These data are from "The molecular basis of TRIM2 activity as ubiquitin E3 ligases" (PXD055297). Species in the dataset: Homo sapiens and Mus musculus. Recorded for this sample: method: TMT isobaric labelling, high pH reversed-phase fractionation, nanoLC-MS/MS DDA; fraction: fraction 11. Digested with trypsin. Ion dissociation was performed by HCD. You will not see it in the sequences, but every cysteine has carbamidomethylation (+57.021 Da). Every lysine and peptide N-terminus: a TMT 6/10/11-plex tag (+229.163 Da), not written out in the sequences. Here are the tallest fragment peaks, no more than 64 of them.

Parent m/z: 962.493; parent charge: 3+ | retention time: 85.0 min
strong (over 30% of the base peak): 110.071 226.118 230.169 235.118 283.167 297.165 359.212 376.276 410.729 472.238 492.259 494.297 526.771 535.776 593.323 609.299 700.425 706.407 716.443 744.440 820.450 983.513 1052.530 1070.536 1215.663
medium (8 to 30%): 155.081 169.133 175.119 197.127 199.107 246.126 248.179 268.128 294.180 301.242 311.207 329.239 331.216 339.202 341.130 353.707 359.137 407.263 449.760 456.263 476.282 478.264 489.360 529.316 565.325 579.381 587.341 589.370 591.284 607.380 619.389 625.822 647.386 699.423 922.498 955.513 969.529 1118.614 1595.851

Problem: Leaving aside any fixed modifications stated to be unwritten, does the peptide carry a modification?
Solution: No reportable modification.

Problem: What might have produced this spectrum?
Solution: {"EPHLNYSPTCLEPPVLSIHPGAID": 0.99}

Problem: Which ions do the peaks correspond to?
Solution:
110.071 imm. H
155.081 PG internal
169.133 PV-28 internal
197.127 PV internal
199.107 PT internal
226.118 PGA internal
230.169 cleaved tag
235.118 PH internal
294.180 PPV internal
297.165 b3^2
331.216 a1
339.202 PGAI internal
353.707 b4^2
359.137 PTC internal
359.212 b1
407.263 PPVL internal
410.729 b5^2
456.263 b2
472.238 y5
492.259 b6^2
494.297 PPVLS internal
526.771 b7-18^2
535.776 b7^2
565.325 a3
591.284 y6-18
593.323 b3
607.380 PPVLSI internal
609.299 y6
625.822 b9-18^2
647.386 PVLSIH internal
706.407 b4
820.450 b5
922.498 y9
955.513 a6
983.513 b6
1052.530 b7-18
1070.536 b7
1118.614 y11
1215.663 y12

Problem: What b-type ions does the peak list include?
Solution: b1, b2, b3, b4, b5, b6 and b7.